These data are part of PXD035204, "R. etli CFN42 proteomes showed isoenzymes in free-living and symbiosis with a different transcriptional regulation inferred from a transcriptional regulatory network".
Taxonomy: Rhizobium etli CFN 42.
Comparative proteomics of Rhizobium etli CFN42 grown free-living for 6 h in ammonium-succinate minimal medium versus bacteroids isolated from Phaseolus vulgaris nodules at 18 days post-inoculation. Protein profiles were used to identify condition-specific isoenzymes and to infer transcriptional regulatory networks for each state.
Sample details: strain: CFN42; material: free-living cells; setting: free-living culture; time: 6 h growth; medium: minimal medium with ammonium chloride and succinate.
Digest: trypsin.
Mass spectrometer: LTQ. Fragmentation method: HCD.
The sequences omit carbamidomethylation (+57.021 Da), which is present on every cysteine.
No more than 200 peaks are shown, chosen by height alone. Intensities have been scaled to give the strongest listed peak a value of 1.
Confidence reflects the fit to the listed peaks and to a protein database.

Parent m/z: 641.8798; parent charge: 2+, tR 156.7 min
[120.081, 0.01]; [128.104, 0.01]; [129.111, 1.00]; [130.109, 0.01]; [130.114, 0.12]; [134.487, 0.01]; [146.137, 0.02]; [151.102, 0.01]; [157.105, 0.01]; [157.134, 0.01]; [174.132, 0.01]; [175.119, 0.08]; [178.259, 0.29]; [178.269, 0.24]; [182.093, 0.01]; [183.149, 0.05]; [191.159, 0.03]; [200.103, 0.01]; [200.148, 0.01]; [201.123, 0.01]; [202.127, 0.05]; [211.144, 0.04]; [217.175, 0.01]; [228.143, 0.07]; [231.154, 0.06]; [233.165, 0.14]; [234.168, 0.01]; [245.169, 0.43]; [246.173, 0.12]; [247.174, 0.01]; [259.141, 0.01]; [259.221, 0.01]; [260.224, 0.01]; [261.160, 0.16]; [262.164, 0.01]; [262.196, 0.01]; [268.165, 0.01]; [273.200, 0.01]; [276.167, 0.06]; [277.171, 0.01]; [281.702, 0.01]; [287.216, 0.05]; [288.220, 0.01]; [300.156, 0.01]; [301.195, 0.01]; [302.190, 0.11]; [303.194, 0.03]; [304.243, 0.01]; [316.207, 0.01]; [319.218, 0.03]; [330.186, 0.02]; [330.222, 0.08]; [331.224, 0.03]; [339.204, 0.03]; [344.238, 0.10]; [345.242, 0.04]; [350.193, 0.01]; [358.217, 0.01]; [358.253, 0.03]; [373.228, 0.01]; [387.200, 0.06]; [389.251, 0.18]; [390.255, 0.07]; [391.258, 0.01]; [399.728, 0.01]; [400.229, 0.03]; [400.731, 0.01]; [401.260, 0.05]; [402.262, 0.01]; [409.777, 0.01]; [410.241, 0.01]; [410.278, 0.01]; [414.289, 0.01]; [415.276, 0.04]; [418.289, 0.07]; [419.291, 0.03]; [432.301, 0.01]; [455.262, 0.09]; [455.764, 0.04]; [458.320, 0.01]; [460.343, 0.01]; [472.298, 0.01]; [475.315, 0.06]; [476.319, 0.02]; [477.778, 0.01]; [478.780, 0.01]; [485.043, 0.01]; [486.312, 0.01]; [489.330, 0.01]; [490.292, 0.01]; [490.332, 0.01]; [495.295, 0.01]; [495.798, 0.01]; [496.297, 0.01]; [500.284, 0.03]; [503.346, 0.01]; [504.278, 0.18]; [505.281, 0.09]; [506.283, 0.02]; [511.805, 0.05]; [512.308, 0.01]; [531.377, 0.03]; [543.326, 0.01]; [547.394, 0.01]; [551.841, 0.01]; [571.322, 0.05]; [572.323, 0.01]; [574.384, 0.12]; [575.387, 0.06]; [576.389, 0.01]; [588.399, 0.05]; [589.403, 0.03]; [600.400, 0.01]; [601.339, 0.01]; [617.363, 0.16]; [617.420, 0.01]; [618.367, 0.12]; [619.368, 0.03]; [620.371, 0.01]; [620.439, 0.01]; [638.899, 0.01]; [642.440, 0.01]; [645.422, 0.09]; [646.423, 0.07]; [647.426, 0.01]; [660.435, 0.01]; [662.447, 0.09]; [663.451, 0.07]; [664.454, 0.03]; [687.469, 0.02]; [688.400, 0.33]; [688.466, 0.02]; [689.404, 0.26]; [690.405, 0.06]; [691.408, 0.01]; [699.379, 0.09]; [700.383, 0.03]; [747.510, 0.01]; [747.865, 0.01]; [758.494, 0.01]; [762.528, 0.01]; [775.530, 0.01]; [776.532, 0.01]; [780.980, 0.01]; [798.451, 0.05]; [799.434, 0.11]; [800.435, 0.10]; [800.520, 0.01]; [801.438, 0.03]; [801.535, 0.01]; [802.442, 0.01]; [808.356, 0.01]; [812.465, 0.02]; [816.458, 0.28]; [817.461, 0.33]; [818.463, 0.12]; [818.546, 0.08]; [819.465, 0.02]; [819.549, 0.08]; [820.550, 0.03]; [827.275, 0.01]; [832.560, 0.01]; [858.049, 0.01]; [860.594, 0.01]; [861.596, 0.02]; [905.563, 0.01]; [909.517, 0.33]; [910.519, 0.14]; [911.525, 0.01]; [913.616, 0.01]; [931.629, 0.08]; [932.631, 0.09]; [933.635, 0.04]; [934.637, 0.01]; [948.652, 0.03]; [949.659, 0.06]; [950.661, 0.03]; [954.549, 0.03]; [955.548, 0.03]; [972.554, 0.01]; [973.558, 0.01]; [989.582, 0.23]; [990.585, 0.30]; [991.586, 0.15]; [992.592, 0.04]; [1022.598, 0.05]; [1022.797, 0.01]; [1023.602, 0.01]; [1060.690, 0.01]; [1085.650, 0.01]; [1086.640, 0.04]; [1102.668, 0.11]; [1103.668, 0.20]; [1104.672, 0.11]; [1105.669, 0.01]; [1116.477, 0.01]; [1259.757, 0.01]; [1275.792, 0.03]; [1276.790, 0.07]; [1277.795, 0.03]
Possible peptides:
1. LFLPIQAIPDR	0.90
Monoisotopic mass: 1281.7445 Da
Explained intensity: 13%
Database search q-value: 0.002
Protein: Penicillin-binding protein 1A (mrcA, Q2K9P0)
Residues: 68-78
Species: Rhizobium etli
Residues the ladder does not order: L1-F2, P9-D10
Labelled peaks:
ion	m/z
y1	175.119
y3	387.200
y4	500.284
y5	571.322
y6	699.379
y6++	350.193
y7	812.465
y8	909.517
y8++	455.262
y9	1022.598
y9++	511.805
b2	261.160
a2	233.165
immonium F	120.081
a2 isotope	234.168
b2 isotope	262.164
y8++ isotope	455.764
y9++ isotope	512.308
y5 isotope	572.323
y6 isotope	700.383
y8 isotope	910.519
y8 2nd isotope	911.525
y9 isotope	1023.602